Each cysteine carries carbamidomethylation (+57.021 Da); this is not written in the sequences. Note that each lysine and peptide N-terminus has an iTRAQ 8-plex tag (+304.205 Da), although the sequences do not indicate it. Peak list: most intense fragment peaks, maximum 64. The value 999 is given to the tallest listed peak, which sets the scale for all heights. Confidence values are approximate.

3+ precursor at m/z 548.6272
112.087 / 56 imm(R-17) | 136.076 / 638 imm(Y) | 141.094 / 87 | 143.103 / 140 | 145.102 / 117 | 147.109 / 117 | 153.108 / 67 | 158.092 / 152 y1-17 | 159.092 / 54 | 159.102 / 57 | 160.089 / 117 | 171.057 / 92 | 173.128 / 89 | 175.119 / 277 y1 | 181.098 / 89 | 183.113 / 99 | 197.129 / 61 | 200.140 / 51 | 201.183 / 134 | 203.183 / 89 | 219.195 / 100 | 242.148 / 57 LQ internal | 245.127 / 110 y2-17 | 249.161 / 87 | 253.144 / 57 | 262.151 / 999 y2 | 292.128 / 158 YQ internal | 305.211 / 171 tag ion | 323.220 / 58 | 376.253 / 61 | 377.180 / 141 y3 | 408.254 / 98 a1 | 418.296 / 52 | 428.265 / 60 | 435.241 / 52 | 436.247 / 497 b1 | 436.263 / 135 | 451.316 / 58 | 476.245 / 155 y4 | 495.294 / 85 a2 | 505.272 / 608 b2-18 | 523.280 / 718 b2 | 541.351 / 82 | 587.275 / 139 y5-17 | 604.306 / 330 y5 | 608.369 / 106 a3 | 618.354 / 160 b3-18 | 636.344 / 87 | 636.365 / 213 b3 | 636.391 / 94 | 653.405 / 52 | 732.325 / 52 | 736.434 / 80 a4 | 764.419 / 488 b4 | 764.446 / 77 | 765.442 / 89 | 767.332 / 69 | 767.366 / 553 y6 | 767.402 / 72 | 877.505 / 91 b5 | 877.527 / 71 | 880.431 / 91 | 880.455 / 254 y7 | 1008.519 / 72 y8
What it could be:
  MSLQLYQVDSR - 99%
Formula: C64[13C]7H118N19[15N]O22S
Explained intensity: 71%
Protein match: 5'-AMP-activated protein kinase catalytic subunit alpha-1 (Prkaa1, Q5EG47)
Measured neutral mass: 1642.860 Da
Residues the ladder does not order: none

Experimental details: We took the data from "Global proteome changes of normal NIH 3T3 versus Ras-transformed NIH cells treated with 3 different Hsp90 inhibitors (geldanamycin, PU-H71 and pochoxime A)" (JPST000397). The sample derives from Mus musculus. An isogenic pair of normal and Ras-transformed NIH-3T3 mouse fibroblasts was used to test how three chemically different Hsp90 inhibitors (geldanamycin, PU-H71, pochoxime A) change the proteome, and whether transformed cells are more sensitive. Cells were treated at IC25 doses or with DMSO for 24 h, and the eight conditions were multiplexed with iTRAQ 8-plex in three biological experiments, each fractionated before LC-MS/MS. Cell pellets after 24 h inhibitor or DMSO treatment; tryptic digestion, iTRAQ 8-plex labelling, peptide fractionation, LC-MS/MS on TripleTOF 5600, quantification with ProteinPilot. Experimental condition: material: cultured fibroblast cells; time: 24 h treatment; medium: DMEM with 10% fetal bovine serum; mixed in run: normal NIH-3T3 and Ras-transformed NIH-3T3 cells treated with vehicle (DMSO), geldanamycin, PU-H71 or pochoxime A. Proteolysis: trypsin. Spectra were acquired on TripleTOF 5600.